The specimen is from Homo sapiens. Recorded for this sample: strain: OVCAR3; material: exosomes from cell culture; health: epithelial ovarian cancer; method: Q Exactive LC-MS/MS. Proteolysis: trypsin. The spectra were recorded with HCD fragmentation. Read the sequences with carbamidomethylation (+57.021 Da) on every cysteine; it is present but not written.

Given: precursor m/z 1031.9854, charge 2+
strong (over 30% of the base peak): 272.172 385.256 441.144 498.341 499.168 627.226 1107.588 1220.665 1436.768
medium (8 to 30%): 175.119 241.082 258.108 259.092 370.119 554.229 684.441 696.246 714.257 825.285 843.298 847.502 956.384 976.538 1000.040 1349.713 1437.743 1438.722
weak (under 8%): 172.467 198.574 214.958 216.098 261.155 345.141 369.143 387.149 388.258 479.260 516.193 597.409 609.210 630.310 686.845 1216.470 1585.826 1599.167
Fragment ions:
m/z 175.119: y1
m/z 272.172: y2
m/z 385.256: y3
m/z 498.341: y4
m/z 597.409: y5
m/z 684.441: y6
m/z 847.502: y7
m/z 976.538: y8
m/z 1107.588: y9
m/z 1220.665: y10
m/z 1349.713: y11
m/z 241.082: b2
m/z 370.119: b3
m/z 499.168: b4
m/z 627.226: b5
m/z 714.257: b6
m/z 843.298: b7
m/z 956.384: b8
m/z 1216.470: b10
m/z 609.210: b5-H2O
m/z 696.246: b6-H2O
m/z 825.285: b7-H2O
m/z 216.098: QS internal
m/z 258.108: EQ internal
m/z 259.092: EE internal
m/z 345.141: EQS internal
m/z 369.143: EEQ-H2O internal
m/z 387.149: EEQ internal
m/z 516.193: EEEQ internal
Call: [Gln->pyro-Glu]-QEEEQSEIMEYSVLLPR
Assignment confidence: almost certain
Close rivals: n/a
Modifications: cyclisation to pyroglutamate on the N-terminus | Molecular formula: C89H139N21O33S | From protein: Adhesion G-protein coupled receptor G1 (ADGRG1, Q9Y653) | Position in protein: 255-271 | Taxon: Homo sapiens | Stretches of unproven order: Q1-E2